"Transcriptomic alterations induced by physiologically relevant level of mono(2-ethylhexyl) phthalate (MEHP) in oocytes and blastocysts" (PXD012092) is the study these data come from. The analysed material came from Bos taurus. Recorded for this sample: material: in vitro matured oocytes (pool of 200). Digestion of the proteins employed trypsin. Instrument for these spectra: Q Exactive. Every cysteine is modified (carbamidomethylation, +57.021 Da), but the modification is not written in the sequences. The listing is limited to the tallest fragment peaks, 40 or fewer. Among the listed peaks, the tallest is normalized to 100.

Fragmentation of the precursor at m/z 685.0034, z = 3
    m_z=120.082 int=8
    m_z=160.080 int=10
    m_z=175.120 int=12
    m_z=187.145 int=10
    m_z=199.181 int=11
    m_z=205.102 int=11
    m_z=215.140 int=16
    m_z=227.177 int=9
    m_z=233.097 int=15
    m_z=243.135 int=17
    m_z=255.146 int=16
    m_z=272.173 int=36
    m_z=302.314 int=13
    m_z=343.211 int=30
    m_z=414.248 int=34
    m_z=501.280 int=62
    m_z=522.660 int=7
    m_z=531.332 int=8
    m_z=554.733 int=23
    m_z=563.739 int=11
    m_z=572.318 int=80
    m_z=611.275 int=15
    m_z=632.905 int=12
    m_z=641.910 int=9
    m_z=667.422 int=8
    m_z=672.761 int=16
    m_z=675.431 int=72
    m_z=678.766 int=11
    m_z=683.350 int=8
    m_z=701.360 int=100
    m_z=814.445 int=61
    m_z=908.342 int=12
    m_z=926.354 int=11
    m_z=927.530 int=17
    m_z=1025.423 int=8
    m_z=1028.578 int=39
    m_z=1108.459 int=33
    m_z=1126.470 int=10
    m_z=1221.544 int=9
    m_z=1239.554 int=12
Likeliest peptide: MTGGGFGGCTVTLLEASAAPR (prob. 99%)
Mods: only the fixed ones | Theoretical neutral mass: 2051.9768 Da | Mass error: +5.6 ppm | Intensity explained: 76% | Source protein: Galactokinase (GALK1, A6H768) | Protein positions: 343-363 | Organism: Bos taurus | Neutral mass: 2051.988 Da
Annotated peaks: 120.08 [imm(F)], 175.12 [y(1)], 187.15 [internal TL-CO], 199.18 [internal LL-CO], 205.10 [a(2)], 215.14 [internal TL], 227.18 [internal LL], 233.10 [b(2)], 243.14 [internal LE], 255.15 [y(2)-NH3], 272.17 [y(2)], 343.21 [y(3)], 414.25 [y(4)], 501.28 [y(5)], 572.32 [y(6)], 683.35 [y(7)-H2O], 701.36 [y(7)], 814.45 [y(8)], 908.34 [b(10)-H2O], 926.35 [b(10)], 927.53 [y(9)], 1025.42 [b(11)], 1028.58 [y(10)], 1108.46 [b(12)-H2O], 1126.47 [b(12)], 1221.54 [b(13)-H2O], 1239.55 [b(13)]